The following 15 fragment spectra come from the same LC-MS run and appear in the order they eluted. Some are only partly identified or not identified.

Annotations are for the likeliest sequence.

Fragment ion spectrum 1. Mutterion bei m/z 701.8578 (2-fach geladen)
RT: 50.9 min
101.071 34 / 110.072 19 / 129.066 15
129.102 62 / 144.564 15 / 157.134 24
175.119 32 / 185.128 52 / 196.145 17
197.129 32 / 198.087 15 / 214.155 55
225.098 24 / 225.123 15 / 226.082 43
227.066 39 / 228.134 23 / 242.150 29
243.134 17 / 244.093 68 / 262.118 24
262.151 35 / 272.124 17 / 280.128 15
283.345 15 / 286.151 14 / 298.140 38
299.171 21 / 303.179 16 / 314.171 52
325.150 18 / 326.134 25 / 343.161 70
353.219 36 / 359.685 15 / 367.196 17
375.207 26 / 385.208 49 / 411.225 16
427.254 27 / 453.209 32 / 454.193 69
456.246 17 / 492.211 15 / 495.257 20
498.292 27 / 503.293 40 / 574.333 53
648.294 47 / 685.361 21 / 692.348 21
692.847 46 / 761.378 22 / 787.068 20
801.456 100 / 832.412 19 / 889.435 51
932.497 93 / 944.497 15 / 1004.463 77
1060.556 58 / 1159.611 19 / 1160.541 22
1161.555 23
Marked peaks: none
Assignment: no reliable match

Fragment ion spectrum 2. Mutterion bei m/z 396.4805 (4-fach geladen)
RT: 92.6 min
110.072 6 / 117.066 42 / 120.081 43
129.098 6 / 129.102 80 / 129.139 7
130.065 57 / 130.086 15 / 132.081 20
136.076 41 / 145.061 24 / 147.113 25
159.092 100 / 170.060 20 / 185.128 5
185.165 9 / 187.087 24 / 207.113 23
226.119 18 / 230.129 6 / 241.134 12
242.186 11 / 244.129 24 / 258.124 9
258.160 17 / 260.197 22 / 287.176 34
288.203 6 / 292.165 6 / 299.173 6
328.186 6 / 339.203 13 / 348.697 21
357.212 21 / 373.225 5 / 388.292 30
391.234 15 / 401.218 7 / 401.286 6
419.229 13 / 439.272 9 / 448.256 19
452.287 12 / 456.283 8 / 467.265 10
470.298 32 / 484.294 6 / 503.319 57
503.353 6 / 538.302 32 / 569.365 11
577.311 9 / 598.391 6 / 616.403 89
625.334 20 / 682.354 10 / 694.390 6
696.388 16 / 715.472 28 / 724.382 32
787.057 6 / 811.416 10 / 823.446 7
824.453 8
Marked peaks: none
Assignment: no peptide assigned

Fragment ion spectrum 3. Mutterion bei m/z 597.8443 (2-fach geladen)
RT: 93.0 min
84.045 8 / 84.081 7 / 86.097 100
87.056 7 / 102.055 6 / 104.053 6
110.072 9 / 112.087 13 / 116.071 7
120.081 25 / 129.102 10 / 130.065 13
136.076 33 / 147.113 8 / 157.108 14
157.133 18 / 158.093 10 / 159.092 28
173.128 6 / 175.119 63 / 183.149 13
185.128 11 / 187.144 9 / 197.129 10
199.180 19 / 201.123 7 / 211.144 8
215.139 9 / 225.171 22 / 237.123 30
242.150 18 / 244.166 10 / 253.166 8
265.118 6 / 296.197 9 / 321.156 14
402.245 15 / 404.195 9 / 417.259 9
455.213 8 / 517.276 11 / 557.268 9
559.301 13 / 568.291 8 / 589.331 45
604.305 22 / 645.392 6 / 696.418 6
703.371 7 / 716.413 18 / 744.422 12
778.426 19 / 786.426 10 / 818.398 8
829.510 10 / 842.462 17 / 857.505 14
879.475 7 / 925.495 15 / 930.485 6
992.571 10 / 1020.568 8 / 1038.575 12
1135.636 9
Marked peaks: none
Assignment: unidentified

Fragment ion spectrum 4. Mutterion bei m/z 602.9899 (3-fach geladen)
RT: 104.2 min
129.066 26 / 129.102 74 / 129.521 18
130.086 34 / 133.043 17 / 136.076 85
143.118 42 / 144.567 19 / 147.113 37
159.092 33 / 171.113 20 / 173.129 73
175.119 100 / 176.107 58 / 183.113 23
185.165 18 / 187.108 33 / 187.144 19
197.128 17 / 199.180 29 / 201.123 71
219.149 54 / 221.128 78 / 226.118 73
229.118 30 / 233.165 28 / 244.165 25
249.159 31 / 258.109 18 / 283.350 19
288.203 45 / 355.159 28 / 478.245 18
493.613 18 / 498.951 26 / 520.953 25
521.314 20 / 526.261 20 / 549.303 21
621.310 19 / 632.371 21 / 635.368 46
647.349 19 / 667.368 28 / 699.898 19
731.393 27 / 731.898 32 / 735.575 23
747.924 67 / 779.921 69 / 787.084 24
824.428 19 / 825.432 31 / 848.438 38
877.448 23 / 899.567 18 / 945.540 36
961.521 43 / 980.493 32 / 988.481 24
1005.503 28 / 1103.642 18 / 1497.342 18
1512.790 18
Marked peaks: none
Assignment: none found

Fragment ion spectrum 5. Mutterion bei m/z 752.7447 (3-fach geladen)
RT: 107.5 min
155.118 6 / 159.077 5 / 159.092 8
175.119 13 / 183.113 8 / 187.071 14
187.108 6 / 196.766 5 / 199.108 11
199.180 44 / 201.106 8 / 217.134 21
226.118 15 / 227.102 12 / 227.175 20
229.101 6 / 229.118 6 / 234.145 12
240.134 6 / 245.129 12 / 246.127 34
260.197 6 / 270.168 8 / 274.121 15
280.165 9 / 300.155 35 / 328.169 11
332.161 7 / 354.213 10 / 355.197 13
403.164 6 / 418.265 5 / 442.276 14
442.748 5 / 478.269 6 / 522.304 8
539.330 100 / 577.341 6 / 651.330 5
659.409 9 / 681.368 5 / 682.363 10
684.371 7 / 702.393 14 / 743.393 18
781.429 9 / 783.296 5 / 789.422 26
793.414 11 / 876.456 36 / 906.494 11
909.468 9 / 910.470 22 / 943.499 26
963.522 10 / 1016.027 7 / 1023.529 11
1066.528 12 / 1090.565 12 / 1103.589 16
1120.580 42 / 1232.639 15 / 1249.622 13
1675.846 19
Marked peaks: none
Assignment: unassigned

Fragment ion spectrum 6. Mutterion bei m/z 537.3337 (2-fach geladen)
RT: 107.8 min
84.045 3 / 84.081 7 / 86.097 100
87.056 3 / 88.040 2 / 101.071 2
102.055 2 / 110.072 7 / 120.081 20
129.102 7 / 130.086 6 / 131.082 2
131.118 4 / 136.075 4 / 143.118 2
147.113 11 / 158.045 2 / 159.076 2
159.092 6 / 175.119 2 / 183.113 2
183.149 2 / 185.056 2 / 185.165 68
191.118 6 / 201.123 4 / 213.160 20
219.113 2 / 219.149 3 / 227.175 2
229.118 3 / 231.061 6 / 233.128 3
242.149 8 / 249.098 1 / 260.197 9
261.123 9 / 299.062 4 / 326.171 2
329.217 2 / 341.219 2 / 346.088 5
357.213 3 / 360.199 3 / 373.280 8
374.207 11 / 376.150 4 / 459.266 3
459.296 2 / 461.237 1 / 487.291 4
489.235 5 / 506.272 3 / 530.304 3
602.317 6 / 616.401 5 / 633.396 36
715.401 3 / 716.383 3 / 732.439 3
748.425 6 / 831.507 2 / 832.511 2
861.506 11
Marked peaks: none
Assignment: unassigned

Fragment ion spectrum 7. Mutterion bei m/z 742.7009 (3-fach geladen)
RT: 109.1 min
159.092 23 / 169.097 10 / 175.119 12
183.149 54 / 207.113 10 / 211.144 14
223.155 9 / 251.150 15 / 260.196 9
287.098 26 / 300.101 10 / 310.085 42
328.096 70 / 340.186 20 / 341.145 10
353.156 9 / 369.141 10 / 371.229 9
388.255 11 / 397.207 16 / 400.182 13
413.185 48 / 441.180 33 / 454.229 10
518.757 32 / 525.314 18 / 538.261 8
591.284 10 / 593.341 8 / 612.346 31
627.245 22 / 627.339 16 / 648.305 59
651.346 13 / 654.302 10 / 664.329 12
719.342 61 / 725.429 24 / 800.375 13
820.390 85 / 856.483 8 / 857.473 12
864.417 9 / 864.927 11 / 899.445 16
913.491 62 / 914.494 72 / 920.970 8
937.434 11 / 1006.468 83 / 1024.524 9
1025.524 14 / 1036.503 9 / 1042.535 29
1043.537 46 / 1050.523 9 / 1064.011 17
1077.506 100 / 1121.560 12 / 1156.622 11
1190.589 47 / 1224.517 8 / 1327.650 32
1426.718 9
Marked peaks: none
Assignment: no reliable match

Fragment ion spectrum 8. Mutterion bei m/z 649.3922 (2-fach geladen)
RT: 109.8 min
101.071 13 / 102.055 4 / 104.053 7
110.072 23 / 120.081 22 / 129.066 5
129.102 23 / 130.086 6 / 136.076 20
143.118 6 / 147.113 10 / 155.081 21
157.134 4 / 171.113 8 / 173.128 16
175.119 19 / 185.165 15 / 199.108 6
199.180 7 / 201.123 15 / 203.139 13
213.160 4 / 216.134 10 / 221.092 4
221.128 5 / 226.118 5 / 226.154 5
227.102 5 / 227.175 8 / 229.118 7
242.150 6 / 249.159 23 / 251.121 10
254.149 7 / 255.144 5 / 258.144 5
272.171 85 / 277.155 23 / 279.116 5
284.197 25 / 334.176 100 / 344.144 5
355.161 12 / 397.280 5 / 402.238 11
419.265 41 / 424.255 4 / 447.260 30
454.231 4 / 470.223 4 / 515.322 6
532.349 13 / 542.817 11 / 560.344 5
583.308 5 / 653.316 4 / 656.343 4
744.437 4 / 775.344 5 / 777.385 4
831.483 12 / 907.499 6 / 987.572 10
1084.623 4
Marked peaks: none
Assignment: unassigned

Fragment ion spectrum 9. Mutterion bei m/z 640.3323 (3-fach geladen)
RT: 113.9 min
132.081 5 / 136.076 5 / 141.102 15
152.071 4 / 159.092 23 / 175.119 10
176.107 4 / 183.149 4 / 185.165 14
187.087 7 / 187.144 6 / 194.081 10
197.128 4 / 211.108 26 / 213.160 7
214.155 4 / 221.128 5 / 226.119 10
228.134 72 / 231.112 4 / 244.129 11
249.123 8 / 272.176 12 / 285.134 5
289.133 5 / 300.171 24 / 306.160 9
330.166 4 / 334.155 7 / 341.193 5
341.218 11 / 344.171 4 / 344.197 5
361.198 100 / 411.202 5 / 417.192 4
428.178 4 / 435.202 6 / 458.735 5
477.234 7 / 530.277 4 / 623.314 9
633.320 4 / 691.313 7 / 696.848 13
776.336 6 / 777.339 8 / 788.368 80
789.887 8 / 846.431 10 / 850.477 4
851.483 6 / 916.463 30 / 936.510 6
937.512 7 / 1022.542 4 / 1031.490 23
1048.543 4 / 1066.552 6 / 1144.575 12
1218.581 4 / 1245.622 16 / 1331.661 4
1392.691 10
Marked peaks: none
Assignment: no reliable match

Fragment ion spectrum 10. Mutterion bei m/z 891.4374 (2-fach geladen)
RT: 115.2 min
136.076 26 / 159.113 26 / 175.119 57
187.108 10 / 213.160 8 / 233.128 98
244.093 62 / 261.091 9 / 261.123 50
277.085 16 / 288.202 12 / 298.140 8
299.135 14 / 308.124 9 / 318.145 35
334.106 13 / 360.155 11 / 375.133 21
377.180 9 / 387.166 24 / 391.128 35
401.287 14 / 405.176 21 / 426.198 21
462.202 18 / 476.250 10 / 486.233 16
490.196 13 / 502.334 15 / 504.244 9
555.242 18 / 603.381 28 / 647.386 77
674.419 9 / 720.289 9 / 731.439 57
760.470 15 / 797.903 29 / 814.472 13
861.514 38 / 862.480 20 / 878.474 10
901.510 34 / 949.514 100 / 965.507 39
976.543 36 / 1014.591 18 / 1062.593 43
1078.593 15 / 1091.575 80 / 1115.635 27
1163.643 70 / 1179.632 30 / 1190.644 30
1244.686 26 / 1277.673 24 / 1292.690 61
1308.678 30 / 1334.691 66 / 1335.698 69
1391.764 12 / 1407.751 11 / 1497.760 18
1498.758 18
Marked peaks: none
Assignment: no peptide assigned
Some peaks fit a peptide that may have been co-isolated: SVPYGSVDDTLPYLVR (2+), giving y1 175.119, b2 187.108, b5 504.244, y5 647.386, y6 760.470, y7 861.514, y8 976.543, y9 1091.575, y10 1190.644, y11 1277.673, y12 1334.691, y13 1497.760

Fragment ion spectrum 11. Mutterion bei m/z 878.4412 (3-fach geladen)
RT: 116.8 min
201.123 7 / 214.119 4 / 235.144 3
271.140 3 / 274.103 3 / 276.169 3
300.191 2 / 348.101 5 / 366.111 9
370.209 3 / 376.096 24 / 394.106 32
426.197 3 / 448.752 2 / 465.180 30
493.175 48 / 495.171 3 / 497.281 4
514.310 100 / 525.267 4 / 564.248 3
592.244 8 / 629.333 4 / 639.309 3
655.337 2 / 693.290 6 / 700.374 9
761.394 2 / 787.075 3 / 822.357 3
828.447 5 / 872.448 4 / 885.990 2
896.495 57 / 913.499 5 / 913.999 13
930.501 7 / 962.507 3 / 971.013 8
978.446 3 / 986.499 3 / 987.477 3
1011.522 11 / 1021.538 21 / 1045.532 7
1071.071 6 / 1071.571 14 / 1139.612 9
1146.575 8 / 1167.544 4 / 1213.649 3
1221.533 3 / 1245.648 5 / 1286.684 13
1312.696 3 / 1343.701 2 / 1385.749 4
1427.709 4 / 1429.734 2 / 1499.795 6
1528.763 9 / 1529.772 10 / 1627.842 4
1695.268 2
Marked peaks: none
Assignment: none found

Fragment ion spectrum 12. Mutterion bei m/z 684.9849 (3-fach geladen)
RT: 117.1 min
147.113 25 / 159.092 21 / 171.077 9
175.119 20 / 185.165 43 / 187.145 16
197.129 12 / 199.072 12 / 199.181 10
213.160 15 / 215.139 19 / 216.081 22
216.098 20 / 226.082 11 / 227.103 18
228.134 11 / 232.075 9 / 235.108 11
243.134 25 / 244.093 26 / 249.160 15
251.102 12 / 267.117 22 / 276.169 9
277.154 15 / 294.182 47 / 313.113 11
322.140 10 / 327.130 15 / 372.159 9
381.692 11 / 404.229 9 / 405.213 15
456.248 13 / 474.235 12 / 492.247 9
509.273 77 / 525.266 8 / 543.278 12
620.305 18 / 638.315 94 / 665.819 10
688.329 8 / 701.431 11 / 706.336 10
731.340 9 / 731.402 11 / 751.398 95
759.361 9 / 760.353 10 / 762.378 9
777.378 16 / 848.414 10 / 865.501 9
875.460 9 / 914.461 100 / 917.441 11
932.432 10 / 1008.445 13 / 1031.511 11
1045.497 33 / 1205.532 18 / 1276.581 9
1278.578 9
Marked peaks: none
Assignment: no confident match

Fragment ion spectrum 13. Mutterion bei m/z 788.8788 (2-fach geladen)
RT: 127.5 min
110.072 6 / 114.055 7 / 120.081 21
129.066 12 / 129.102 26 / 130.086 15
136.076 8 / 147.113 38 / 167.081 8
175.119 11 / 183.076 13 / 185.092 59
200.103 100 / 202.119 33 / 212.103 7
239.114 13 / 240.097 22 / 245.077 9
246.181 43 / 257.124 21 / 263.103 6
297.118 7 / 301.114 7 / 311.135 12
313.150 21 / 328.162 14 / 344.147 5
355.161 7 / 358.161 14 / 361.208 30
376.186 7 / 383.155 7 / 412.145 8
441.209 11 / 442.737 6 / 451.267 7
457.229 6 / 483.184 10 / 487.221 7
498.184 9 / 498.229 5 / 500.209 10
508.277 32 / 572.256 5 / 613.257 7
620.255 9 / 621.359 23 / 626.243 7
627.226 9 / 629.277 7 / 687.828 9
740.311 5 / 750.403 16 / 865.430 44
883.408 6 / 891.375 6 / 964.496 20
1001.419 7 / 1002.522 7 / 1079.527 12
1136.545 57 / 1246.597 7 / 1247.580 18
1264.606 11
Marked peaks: none
Assignment: unassigned

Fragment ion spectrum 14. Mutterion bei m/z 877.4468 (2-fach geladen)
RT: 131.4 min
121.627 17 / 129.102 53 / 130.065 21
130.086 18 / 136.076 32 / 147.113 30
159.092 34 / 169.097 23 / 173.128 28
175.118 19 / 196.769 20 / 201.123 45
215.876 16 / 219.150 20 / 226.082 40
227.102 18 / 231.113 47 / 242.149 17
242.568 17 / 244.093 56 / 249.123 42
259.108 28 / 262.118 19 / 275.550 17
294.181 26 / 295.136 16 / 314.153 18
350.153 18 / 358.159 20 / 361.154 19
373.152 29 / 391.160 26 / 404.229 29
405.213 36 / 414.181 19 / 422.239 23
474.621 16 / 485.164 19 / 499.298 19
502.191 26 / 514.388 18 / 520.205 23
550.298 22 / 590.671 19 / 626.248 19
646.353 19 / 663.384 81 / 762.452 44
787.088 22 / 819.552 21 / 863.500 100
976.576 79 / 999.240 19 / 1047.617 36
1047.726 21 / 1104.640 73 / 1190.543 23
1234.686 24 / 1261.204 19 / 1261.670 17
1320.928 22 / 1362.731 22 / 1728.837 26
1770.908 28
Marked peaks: none
Assignment: none found

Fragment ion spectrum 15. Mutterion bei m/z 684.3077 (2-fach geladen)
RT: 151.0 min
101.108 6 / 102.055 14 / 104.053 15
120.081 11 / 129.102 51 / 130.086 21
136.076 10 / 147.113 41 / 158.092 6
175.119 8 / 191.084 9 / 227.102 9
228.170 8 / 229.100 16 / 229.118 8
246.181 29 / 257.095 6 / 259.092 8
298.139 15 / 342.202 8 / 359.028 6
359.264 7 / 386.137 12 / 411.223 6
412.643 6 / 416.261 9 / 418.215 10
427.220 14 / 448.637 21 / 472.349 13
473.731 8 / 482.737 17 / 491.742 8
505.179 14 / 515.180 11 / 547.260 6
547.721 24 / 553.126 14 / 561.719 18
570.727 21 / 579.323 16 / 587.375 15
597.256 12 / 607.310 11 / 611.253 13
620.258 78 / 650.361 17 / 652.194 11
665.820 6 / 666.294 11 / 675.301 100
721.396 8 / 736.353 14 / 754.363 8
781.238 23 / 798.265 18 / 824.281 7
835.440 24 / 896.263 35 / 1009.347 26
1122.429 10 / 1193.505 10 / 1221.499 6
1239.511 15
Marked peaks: none
Assignment: no peptide assigned

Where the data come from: The origin of the sample is Dicentrarchus labrax. Sample conditions: material: liver; time: 85 days of feeding. Protein cleavage by trypsin. Spectra were acquired on Q Exactive.